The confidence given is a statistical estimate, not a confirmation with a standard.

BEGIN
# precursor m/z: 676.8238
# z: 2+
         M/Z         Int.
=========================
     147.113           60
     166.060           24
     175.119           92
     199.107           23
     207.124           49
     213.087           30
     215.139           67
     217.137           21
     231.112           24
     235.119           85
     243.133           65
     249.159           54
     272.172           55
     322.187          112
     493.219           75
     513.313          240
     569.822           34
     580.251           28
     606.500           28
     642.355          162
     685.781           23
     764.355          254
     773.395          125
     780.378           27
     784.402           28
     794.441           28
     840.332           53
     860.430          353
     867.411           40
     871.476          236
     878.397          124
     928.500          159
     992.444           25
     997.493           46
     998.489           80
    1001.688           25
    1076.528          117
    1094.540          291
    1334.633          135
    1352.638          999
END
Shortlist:
  (pyro)-QFPHSMEPQLR (firm, 99%)
Calculated monoisotopic mass: 1351.6343 Da
Precursor mass error: -0.9 ppm
Cleavages seen: 7 of 10
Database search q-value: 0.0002
Matched peaks:
* 175.119 = y1
* 513.313 = y4
* 642.355 = y5
* 773.395 = y6
* 860.430 = y7
* 997.493 = y8
* 1094.540 = y9
* 493.219 = b4
* 580.251 = b5
* 840.332 = b7
* 1076.528 = y9-H2O
* 231.112 = a2
* 1352.638 = prec

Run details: The sample is from Mus musculus. Digestion was done with trypsin. The measurements were made on Q Exactive HF. Fragment m/z values are singly charged equivalents where a charge could be assigned, and as recorded otherwise.